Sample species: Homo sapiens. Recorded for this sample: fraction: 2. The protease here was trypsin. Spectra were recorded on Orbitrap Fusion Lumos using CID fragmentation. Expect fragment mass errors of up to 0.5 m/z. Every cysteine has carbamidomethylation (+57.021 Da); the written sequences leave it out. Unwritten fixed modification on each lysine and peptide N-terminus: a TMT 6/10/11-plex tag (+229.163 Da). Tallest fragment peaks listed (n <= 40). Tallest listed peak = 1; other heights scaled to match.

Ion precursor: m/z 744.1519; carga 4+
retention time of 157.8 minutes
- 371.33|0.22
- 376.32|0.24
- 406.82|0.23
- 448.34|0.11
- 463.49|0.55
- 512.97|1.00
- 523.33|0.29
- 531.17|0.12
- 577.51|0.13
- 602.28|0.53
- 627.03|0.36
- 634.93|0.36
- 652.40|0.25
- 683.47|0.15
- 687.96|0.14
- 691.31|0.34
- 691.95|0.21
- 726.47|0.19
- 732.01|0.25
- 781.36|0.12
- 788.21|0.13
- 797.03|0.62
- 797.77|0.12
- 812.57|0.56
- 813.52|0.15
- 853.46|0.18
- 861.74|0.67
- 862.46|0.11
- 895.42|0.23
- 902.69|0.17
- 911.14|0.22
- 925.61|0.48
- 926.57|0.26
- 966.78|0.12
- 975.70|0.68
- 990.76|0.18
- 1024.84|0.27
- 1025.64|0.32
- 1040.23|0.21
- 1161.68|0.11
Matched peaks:
y1 +K	376.32
y2 +M(ox)	523.33
y3 +E	652.40
y4 +E	781.36
y5 +N	895.42
y5 2+	448.34
y8 2+ +EEV	627.03
y9 2+ +L	683.47
y11 2+ +IN	797.03
y12 2+ +I	853.46
y13 2+ +D	911.14
y14 2+ +E	975.70
b6	812.57
b6 2+	406.82
b7 +L	925.61
b7 2+	463.49
b8 2+ +V	512.97
b9 2+ +E	577.51
b10 2+ +D	634.93
b11 2+ +I	691.31
b14 2+ +INL	861.74
b16 2+ +EE	990.76
b17 2+ +V	1040.23
b19 2+ +NE	1161.68
b6 M+1	813.52
b7 M+1	926.57
Likeliest peptide: VNINAALVEDIINLEEVNEEM(ox)K - confident, 99%
Formula: C123[13C]8H219N29[15N]2O44S
Calculated monoisotopic mass: 2972.5782 Da
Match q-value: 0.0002
Organism: Homo sapiens
Precursor neutral mass: 2972.578 Da
Order not shown by the fragments: V1-A6, I12-N13